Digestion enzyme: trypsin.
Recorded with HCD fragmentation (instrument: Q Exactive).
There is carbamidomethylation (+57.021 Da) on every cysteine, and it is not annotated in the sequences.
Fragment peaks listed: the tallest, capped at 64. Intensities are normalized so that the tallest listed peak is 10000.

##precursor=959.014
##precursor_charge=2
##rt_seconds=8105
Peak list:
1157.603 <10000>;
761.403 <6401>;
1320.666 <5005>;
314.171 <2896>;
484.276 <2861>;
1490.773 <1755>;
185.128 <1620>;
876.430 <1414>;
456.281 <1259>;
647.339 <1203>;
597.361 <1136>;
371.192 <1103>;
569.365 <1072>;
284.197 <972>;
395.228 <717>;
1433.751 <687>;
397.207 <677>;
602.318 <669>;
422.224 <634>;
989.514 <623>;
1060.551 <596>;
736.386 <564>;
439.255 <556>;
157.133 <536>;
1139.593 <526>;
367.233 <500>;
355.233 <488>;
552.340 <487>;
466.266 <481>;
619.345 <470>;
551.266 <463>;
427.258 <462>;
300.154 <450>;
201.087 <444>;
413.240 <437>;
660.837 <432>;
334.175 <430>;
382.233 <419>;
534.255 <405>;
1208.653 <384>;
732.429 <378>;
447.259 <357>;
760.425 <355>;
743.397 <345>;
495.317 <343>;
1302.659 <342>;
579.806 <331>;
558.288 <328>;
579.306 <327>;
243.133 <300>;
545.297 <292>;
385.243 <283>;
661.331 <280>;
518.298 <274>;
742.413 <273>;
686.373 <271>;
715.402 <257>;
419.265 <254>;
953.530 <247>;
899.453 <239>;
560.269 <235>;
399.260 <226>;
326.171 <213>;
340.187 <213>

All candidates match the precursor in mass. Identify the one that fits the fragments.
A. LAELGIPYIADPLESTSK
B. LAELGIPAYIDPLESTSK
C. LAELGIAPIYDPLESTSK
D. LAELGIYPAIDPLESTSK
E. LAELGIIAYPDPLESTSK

(D)
Matched b and y ions stand at 14 for A, 14 for B, 13 for C, 18 for D and 13 for E.

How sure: secure, 99%
Ions assigned:
| m/z | ion |
|---|---|
| 157.133 | a2 |
| 185.128 | b2 |
| 201.087 | internal AE |
| 243.133 | internal EL |
| 284.197 | internal LGI |
| 300.154 | internal ELG |
| 314.171 | b3 |
| 326.171 | internal IDP |
| 334.175 | internal GIY |
| 340.187 | internal PLE |
| 371.192 | internal AELG |
| 397.207 | internal PAID |
| 399.260 | a4 |
| 413.240 | internal ELGI |
| 422.224 | y4 |
| 427.258 | b4 |
| 439.255 | internal IDPL |
| 447.259 | internal LGIY |
| 456.281 | a5 |
| 466.266 | b5-H2O |
| 484.276 | b5 |
| 551.266 | y5 |
| 569.365 | a6 |
| 579.306 | y11++ |
| 579.806 | y11++ 13C |
| 597.361 | b6 |
| 660.837 | y12++ |
| 732.429 | a7 |
| 742.413 | b7-H2O |
| 743.397 | y7-H2O |
| 760.425 | b7 |
| 761.403 | y7 |
| 876.430 | y8 |
| 989.514 | y9 |
| 1060.551 | y10 |
| 1139.593 | y11-H2O |
| 1157.603 | y11 |
| 1302.659 | y12-H2O |
| 1320.666 | y12 |
| 1433.751 | y13 |
| 1490.773 | y14 |